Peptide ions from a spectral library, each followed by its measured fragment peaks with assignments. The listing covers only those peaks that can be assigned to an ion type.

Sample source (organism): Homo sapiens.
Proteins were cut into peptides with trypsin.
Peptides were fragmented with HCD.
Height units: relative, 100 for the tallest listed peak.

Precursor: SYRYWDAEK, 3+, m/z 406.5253
102.055/30 imm. E,
112.087/5 imm. R-NH3,
129.102/75 y1-H2O,
130.086/64 y1-NH3,
136.076/70 imm. Y,
147.113/84 y1,
159.077/17 internal DA-CO,
159.092/57 imm. W,
173.093/5 internal AE-CO,
187.071/18 internal DA,
201.088/4 internal AE,
204.106/5 b3^2,
223.107/100 a2,
258.144/40 y2-H2O,
276.155/26 y2,
320.171/11 internal YR,
347.193/39 y3,
445.195/4 y4-NH3,
462.219/49 y4,
475.726/4 y7-NH3^2,
484.235/42 y7^2,
506.253/12 internal RYW,
542.271/10 a4,
565.768/38 y8^2,
570.266/21 b4,
621.277/28 internal RYWD,
648.298/3 y5,
669.315/11 internal YRYW,
756.341/3 b5,
871.376/5 b6
Probability: 0.99

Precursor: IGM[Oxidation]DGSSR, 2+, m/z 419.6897
158.093/7 y1-NH3,
171.113/15 b2,
175.120/25 y1,
205.064/5 internal GM[Oxidation],
245.127/2 y2-NH3,
254.150/2 b3-CH4SO,
262.151/7 y2,
263.070/2 internal M[Oxidation]D,
302.638/10 y6-CH4SO^2,
320.091/2 internal GM[Oxidation]D,
334.636/7 y6^2,
349.181/5 y3,
387.691/8 prec-CH4SO^2,
406.205/53 y4,
503.221/5 y5-H2O,
521.232/54 y5,
604.270/22 y6-CH4SO,
661.291/100 y7-CH4SO,
668.267/15 y6,
725.290/73 y7
Probability: 0.99